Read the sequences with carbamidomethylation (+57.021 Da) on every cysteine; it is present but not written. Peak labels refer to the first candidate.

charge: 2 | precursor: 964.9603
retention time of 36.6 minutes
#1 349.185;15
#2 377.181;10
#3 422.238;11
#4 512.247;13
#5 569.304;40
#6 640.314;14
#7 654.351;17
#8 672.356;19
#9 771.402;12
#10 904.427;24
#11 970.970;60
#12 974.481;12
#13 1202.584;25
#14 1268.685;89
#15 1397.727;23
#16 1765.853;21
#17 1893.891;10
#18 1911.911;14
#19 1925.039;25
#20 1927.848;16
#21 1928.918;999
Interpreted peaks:
349.185 → b3
422.238 → y4
512.247 → b4
569.304 → y5
640.314 → b6
904.427 → y8
1202.584 → y11
1765.853 → y17
1928.918 → precursor
Sequence: YKGYGASANIGYDFGFAK - 0.90
Molecular formula: C91H125N21O26 | Mass error: -2.3 ppm | Intensity explained: 79% | Bond coverage: 8 of 17 | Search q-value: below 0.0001 | Protein's organism: Caulobacter vibrioides | Precursor neutral mass: 1927.906 Da | Residues whose order the peaks leave open: K2-G3, G5-A6, A8-I10, G11-D13, G15-K18

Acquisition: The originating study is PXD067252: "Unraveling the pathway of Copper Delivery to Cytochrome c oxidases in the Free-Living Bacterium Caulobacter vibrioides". The sample under study is from Caulobacter vibrioides NA1000. Proteins were subjected to digestion with trypsin. Run on timsTOF Pro.